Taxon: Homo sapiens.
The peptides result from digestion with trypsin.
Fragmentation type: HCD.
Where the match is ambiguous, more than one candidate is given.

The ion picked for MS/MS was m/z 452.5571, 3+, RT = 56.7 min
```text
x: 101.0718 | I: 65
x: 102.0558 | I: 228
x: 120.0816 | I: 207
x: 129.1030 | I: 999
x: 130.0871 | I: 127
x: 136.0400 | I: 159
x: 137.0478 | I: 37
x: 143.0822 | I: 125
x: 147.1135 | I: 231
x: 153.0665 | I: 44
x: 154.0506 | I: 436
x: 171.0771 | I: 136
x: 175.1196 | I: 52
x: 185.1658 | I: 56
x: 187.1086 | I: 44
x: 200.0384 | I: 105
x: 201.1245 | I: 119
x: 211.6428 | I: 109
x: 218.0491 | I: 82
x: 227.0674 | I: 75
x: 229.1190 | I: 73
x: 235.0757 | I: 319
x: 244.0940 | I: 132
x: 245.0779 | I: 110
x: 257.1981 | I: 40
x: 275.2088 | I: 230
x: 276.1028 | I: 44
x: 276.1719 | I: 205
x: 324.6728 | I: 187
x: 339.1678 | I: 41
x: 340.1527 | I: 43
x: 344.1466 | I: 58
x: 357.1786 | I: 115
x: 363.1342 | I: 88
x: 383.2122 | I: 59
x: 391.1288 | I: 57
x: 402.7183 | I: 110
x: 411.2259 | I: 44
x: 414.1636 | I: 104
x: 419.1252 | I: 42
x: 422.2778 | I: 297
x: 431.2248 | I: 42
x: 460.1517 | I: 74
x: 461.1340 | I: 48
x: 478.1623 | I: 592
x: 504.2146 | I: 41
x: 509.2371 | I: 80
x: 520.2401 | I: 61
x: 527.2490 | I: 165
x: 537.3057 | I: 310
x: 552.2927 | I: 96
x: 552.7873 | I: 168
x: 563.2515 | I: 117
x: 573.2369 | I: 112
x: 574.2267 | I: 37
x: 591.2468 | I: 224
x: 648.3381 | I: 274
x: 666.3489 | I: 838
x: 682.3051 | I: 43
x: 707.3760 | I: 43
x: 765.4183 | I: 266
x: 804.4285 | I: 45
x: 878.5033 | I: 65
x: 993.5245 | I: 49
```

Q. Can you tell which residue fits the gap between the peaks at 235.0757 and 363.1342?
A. Gap of 128.0585 observed, consistent with residue mass 128.0586 for glutamine (Q).

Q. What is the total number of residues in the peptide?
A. Peptide length = 11 residues.

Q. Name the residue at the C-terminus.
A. K (lysine).

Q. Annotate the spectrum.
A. 147.1135 y1, 275.2088 y2, 422.2778 y3, 211.6428 y3++, 537.3057 y4, 666.3489 y5, 765.4183 y6, 383.2122 y6++, 878.5033 y7, 993.5245 y8, 235.0757 b2, 363.1342 b3, 478.1623 b4, 591.2468 b5, 129.1030 y1-H2O, 130.0871 y1-NH3, 257.1981 y2-H2O, 648.3381 y5-H2O, 324.6728 y5-H2O++, 552.2927 y9-H2O++, 552.7873 y9-NH3++, 171.0771 b2-CH4SO, 414.1636 b4-CH4SO, 460.1517 b4-H2O, 461.1340 b4-NH3, 527.2490 b5-CH4SO, 573.2369 b5-H2O, 563.2515 a5, 431.2248 prec-CH4SO+++, 201.1245 int. DL-CO, 227.0674 int. ED-H2O, 229.1190 int. DL, 244.0940 int. QD, 245.0779 int. ED, 276.1028 int. M(ox)Q, 276.1719 int. FK, 344.1466 int. VED, 357.1786 int. QDL, 391.1288 int. M(ox)QD, 504.2146 int. M(ox)QDL, 520.2401 int. EDFK, 101.0718 Imm-Q, 102.0558 Imm-E, 120.0816 Imm-F

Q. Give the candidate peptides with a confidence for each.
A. SM(ox)QDLVEDFKK
Confidence: confident

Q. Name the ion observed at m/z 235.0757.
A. m/z 235.0757, ion b2, the first 2 residues (SM), charge 1+.